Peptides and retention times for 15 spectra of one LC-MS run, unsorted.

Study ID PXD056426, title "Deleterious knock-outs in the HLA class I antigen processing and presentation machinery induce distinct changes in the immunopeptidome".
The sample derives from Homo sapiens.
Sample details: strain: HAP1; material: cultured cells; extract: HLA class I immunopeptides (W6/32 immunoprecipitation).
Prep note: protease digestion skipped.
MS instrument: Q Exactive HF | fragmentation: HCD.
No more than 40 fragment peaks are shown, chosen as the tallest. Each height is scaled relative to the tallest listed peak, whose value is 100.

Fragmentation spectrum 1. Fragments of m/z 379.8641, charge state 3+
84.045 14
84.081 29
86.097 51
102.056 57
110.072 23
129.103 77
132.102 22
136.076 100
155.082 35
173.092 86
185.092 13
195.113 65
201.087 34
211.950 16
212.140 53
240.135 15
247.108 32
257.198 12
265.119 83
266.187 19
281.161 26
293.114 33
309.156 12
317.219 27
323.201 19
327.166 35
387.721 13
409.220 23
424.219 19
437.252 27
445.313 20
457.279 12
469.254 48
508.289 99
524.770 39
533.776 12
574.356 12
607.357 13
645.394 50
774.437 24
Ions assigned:
132.102  y(1)
317.219  y(3)
445.313  y(4)
574.356  y(5)
645.394  y(6)
323.201  y(6)^2+
774.437  y(7)
387.721  y(7)^2+
469.254  y(8)^2+
533.776  y(9)^2+
201.087  b(2)
524.770  y(9)-H2O^2+
173.092  a(2)
457.279  AEKK internal
84.045  Imm-E-H2O
84.081  Imm-K-NH3
86.097  Imm-L/I
102.056  Imm-E
136.076  Imm-Y
Top candidate: AEYEAEKKGL
Assignment confidence: 0.99
tR = 32.3 min

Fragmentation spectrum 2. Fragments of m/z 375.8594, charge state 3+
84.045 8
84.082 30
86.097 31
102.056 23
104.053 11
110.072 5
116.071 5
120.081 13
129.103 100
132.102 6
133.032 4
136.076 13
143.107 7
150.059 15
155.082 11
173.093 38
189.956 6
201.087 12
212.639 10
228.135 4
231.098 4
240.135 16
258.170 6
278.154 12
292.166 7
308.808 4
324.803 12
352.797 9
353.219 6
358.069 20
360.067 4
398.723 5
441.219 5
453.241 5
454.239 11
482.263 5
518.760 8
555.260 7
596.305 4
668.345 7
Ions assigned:
150.059  y(1)
278.154  y(2)
441.219  y(3)
555.260  y(4)
668.345  y(5)
398.723  y(6)^2+
201.087  b(2)
454.239  y(7)-H2O^2+
518.760  y(8)-H2O^2+
173.093  a(2)
84.045  Imm-E-H2O
84.082  Imm-K-NH3
86.097  Imm-L/I
102.056  Imm-E
104.053  Imm-M
136.076  Imm-Y
Top candidate: AEEKLNYKM
Assignment confidence: 0.99
tR = 44.6 min

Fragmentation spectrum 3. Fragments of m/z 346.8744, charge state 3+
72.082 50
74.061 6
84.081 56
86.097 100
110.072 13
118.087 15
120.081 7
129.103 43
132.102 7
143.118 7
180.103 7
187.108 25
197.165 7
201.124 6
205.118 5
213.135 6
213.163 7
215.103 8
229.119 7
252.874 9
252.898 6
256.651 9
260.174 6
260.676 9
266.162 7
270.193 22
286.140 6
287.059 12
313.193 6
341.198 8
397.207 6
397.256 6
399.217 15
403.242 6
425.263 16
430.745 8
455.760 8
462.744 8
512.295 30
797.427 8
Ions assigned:
132.102  y(1)
425.263  y(3)
213.135  y(3)^2+
512.295  y(4)
256.651  y(4)^2+
313.193  y(5)^2+
797.427  y(7)
399.217  y(7)^2+
455.760  y(8)^2+
270.193  y(2)-H2O
397.207  b(4)-NH3
341.198  parent-NH3^3+
286.140  LGD internal
84.081  Imm-K-NH3
86.097  Imm-L/I
110.072  Imm-H
Top candidate: KLGDISHRL
Assignment confidence: 0.99
tR = 44.9 min

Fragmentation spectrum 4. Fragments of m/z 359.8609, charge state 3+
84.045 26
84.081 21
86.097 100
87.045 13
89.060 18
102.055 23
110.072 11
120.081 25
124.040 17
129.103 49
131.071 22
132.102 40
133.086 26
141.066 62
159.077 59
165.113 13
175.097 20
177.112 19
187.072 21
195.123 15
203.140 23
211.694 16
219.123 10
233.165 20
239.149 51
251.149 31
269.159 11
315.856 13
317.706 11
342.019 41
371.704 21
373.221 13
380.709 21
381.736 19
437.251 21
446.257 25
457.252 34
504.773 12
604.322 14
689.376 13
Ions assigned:
132.102  y(1)
203.140  y(2)
317.706  y(5)^2+
381.736  y(6)^2+
446.257  y(7)^2+
187.072  b(2)
373.221  y(6)-NH3^2+
437.251  y(7)-H2O^2+
159.077  a(2)
84.045  Imm-E-H2O
84.081  Imm-K-NH3
86.097  Imm-L/I
102.055  Imm-E
120.081  Imm-F
Top candidate: GEEQRFKAL
Assignment confidence: 0.99
tR = 46.7 min

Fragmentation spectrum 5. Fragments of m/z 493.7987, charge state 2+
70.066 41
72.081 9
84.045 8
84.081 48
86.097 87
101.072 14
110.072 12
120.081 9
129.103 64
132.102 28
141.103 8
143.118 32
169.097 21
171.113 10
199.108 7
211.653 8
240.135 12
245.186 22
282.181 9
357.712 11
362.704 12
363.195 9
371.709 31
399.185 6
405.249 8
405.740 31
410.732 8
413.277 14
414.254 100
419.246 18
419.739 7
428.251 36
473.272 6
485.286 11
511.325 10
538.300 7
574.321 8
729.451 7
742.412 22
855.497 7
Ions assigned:
132.102  y(1)
245.186  y(2)
413.277  y(4)
729.451  y(7)
473.272  b(4)
574.321  b(5)
742.412  b(7)
371.709  b(7)^2+
855.497  b(8)
428.251  b(8)^2+
240.135  b(2)-H2O
362.704  b(7)-H2O^2+
363.195  b(7)-NH3^2+
419.246  b(8)-H2O^2+
419.739  b(8)-NH3^2+
485.286  parent-NH3^2+
141.103  PA-CO internal
169.097  PA internal
171.113  TP-CO internal
199.108  TP internal
282.181  PAI internal
70.066  Imm-P
84.045  Imm-E-H2O
84.081  Imm-K-NH3
86.097  Imm-L/I
Top candidate: KESKTPAIL
Assignment confidence: 0.99
tR = 47.0 min

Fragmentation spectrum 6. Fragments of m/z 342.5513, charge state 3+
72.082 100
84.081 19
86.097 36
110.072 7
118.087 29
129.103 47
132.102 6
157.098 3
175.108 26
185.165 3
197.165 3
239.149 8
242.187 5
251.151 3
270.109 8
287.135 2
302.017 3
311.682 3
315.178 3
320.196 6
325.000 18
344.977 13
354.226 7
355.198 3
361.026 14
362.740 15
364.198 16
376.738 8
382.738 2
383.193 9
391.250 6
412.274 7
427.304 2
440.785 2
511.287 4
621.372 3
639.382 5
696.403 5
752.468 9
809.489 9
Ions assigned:
118.087  y(1)
175.108  y(2)
242.187  b(2)
639.382  b(6)
320.196  b(6)^2+
752.468  b(7)
376.738  b(7)^2+
157.098  y(2)-H2O
621.372  b(6)-H2O
311.682  b(6)-NH3^2+
270.109  PGD internal
383.193  PGDL internal
72.082  Imm-V
84.081  Imm-K-NH3
86.097  Imm-L/I
Top candidate: KLKPGDLVGV
Assignment confidence: 0.99
tR = 64.4 min

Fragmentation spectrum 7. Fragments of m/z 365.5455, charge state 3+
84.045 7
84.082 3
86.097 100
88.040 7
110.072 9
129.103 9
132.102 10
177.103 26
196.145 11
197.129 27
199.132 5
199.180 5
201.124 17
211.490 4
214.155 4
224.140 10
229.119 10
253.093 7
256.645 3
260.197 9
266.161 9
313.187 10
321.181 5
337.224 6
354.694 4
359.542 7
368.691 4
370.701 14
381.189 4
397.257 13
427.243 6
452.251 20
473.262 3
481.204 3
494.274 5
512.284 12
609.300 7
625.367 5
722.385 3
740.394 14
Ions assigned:
132.102  y(1)
260.197  y(2)
397.257  y(3)
199.132  y(3)^2+
512.284  y(4)
256.645  y(4)^2+
625.367  y(5)
313.187  y(5)^2+
740.394  y(6)
370.701  y(6)^2+
427.243  y(7)^2+
494.274  y(4)-H2O
722.385  y(6)-H2O
224.140  b(2)-H2O
337.224  b(3)-H2O
452.251  b(4)-H2O
473.262  b(8)-H2O^2+
214.155  a(2)
359.542  parent-H2O^3+
201.124  ID-CO internal
229.119  ID internal
253.093  DH internal
266.161  HK internal
381.189  DHK internal
481.204  DLDH internal
84.045  Imm-Q-NH3
84.082  Imm-K-NH3
86.097  Imm-L/I
88.040  Imm-D
110.072  Imm-H
Top candidate: QLIDLDHKL
Assignment confidence: 0.99
tR = 77.1 min

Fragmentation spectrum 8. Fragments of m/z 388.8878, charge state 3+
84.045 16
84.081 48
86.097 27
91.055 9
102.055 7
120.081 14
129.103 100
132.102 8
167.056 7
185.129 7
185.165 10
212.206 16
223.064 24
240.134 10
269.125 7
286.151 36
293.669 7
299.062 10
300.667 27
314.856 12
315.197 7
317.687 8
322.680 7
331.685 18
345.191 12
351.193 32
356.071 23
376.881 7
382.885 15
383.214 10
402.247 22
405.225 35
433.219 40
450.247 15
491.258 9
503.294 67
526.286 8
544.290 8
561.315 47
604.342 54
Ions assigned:
132.102  y(1)
402.247  y(3)
503.294  y(4)
604.342  y(5)
286.151  b(2)
433.219  b(3)
561.315  b(4)
331.685  b(5)^2+
293.669  y(5)-H2O^2+
269.125  b(2)-NH3
544.290  b(4)-NH3
322.680  b(5)-H2O^2+
405.225  a(3)
382.885  parent-H2O^3+
383.214  parent-NH3^3+
84.045  Imm-E-H2O
84.081  Imm-K-NH3
86.097  Imm-L/I
102.055  Imm-E
120.081  Imm-F
Top candidate: REFKTTNRL
Assignment confidence: 0.99
tR = 28.4 min

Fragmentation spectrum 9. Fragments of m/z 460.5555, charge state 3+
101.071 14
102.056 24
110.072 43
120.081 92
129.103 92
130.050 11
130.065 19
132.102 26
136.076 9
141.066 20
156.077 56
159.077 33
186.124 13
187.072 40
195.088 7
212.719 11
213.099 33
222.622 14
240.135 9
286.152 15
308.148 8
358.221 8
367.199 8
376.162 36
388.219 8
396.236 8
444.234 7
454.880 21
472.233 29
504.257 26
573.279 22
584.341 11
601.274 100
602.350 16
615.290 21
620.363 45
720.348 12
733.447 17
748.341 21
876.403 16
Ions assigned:
156.077  y(1)
213.099  y(2)
376.162  y(3)
504.257  y(4)
286.152  b(2)
472.233  b(3)
601.274  b(4)
748.341  b(5)
876.403  b(6)
195.088  y(2)-H2O
615.290  y(5)-NH3
308.148  y(5)-NH3^2+
444.234  a(3)
573.279  a(4)
720.348  a(5)
454.880  parent-NH3^3+
101.071  Imm-Q
102.056  Imm-E
110.072  Imm-H
120.081  Imm-F
136.076  Imm-Y
Top candidate: REWEFQKYGH
Assignment confidence: 0.99
tR = 49.6 min

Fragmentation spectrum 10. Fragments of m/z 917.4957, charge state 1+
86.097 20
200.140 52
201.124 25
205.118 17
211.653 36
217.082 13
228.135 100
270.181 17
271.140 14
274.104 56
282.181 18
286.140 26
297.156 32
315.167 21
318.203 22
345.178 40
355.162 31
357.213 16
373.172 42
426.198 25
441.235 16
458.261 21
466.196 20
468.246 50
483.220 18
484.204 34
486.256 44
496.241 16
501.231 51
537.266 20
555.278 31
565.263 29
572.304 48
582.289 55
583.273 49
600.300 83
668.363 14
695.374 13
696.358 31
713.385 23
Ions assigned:
205.118  y(2)
318.203  y(3)
228.135  b(2)
315.167  b(3)
501.231  b(5)
600.300  b(6)
713.385  b(7)
426.198  b(4)-H2O
483.220  b(5)-H2O
484.204  b(5)-NH3
582.289  b(6)-H2O
583.273  b(6)-NH3
695.374  b(7)-H2O
696.358  b(7)-NH3
200.140  a(2)
572.304  a(6)
201.124  LS internal
217.082  SE internal
270.181  GVL internal
274.104  SEG internal
286.140  EGV internal
357.213  GVLS internal
373.172  SEGV internal
86.097  Imm-L/I
Top candidate: NLSEGVLSV
Assignment confidence: 0.99
tR = 93.5 min

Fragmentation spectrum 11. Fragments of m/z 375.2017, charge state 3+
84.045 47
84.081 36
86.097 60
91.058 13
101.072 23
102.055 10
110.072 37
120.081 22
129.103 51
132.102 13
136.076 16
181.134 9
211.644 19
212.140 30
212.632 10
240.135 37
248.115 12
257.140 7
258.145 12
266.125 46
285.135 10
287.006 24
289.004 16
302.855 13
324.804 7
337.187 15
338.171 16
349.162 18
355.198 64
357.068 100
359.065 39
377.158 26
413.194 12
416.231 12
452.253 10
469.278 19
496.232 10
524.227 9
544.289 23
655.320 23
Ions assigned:
132.102  y(1)
416.231  y(3)
544.289  y(5)
257.140  y(7)^3+
258.145  b(2)
355.198  b(3)
452.253  b(4)
655.320  y(6)-NH3
240.135  b(2)-H2O
337.187  b(3)-H2O
338.171  b(3)-NH3
266.125  GAH internal
413.194  GAHF internal
84.045  Imm-E-H2O
84.081  Imm-K-NH3
86.097  Imm-L/I
101.072  Imm-Q
102.055  Imm-E
110.072  Imm-H
120.081  Imm-F
Top candidate: KEPPQGAHFL
Assignment confidence: 0.99
tR = 52.2 min

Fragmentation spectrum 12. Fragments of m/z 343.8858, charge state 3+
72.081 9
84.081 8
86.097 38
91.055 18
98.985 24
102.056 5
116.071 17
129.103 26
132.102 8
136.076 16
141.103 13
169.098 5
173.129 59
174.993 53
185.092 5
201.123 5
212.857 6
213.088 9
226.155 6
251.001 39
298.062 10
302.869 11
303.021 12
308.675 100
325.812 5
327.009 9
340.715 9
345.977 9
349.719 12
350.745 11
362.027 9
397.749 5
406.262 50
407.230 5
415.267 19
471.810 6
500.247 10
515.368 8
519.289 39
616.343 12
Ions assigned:
132.102  y(1)
515.368  y(4)
350.745  y(6)^2+
415.267  y(7)^2+
471.810  y(8)^2+
201.123  b(2)
406.262  y(7)-H2O^2+
173.129  a(2)
72.081  Imm-V
84.081  Imm-K-NH3
86.097  Imm-L/I
102.056  Imm-E
Top candidate: SIEGKVRKL
Assignment confidence: 0.99
tR = 32.8 min

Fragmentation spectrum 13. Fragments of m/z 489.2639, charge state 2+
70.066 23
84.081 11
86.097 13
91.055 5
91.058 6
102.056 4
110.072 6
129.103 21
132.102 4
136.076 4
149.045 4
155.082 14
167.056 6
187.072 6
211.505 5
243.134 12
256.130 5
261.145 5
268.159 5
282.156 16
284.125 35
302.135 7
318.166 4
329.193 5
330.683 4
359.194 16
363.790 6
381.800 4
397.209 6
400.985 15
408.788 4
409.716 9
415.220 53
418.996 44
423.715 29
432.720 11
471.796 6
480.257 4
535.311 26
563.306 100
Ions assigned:
132.102  y(1)
261.145  y(2)
318.166  y(3)
415.220  y(4)
329.193  b(3)
563.306  b(5)
282.156  b(5)^2+
330.683  b(6)^2+
359.194  b(7)^2+
423.715  b(8)^2+
243.134  y(2)-H2O
397.209  y(4)-H2O
535.311  a(5)
480.257  parent-H2O^2+
155.082  PG internal
187.072  GE internal
284.125  PGE internal
70.066  Imm-P
86.097  Imm-L/I
102.056  Imm-E
110.072  Imm-H
Top candidate: RATPHPGEL
Assignment confidence: 0.99
tR = 32.9 min

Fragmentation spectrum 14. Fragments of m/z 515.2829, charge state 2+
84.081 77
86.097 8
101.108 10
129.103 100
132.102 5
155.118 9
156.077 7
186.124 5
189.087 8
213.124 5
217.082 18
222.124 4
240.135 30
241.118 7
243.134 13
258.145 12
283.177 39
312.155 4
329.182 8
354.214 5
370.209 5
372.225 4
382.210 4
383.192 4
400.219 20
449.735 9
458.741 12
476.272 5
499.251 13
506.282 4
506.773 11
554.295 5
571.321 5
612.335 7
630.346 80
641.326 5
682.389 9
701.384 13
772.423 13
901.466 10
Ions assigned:
132.102  y(1)
476.272  y(4)
630.346  y(6)
701.384  y(7)
772.423  y(8)
901.466  y(9)
258.145  b(2)
329.182  b(3)
400.219  b(4)
554.295  b(6)
682.389  b(7)
449.735  b(9)^2+
243.134  y(2)-H2O
612.335  y(6)-H2O
240.135  b(2)-H2O
241.118  b(2)-NH3
312.155  b(3)-NH3
382.210  b(4)-H2O
383.192  b(4)-NH3
101.108  a(1)
372.225  a(4)
506.282  parent-H2O^2+
506.773  parent-NH3^2+
186.124  GK internal
189.087  SE-CO internal
217.082  SE internal
283.177  PGK internal
354.214  APGK internal
370.209  PGKS internal
499.251  PGKSE internal
84.081  Imm-K-NH3
86.097  Imm-L/I
Top candidate: KEAAPGKSEL
Assignment confidence: 0.99
tR = 25.5 min

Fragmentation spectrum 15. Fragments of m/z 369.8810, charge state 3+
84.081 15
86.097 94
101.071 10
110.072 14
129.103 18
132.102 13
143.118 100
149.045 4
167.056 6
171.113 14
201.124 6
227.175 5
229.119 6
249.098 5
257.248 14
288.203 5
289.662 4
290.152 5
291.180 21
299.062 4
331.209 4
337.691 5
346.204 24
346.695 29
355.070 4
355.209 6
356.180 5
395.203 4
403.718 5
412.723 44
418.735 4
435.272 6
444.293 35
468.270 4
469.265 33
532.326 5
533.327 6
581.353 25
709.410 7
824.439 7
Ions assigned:
132.102  y(1)
288.203  y(2)
444.293  y(4)
581.353  y(5)
291.180  y(5)^2+
709.410  y(6)
355.209  y(6)^2+
824.439  y(7)
412.723  y(7)^2+
469.265  y(8)^2+
171.113  b(2)
346.695  y(6)-NH3^2+
403.718  y(7)-H2O^2+
143.118  a(2)
201.124  LD-CO internal
227.175  LL internal
229.119  LD internal
86.097  Imm-L/I
101.071  Imm-Q
110.072  Imm-H
Top candidate: GLLDQHGVRL
Assignment confidence: 0.99
tR = 77.7 min